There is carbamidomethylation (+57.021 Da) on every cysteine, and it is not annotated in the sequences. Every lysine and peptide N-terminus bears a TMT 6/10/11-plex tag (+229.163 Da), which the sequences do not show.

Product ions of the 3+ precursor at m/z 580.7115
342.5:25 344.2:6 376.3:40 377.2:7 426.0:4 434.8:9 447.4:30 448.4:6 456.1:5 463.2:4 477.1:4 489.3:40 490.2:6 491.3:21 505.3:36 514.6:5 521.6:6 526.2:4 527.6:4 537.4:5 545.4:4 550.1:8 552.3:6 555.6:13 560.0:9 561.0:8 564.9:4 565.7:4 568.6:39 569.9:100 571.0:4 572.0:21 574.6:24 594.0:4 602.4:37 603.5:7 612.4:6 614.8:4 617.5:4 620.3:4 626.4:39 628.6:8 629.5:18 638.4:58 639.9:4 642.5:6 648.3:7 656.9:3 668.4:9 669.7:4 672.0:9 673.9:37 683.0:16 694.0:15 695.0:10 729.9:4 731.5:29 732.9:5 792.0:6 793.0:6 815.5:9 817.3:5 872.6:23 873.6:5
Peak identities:
| m/z | ion |
|---|---|
| 376.3 | y1 |
| 489.3 | y2 |
| 602.4 | y3 |
| 731.5 | y4 |
| 434.8 | y5^2 |
| 668.4 | b4 |
| 815.5 | b5 |
| 872.6 | b6 |
| 505.3 | b7^2 |
| 569.9 | b8^2 |
| 626.4 | b9^2 |
| 683.0 | b10^2 |
| 673.9 | b10-18^2 |
| 574.6 | precursor-18^3 |
| 377.2 | y1 M+1 |
| 490.2 | y2 M+1 |
| 603.5 | y3 M+1 |
| 873.6 | b6 M+1 |
Best match: LIVLFGHEILK
Certainty: confident, 99%
Modified residues: only the fixed ones
Monoisotopic mass: 1739.1115 Da
Precursor error: +0.7 ppm
Intensity explained: 52%
Bond coverage: 7 of 10
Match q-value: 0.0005
From protein: Transaldolase (PAPYR_925, A0ABQ8UW30)
Location: 568-578
Measured neutral mass: 1739.113 Da
Order taken from the database: L1-L4

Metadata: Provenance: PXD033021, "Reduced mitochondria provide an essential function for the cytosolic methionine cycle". The biological source of the sample is Paratrimastix pyriformis. Conditions of this sample: material: cells; tmt channels: differential centrifugation subcellular fractions (LOPIT). Proteins were proteolysed with trypsin. Which instrument and fragmentation? Orbitrap Fusion and CID. Fragments were measured at unit resolution, so match them within 0.5 m/z.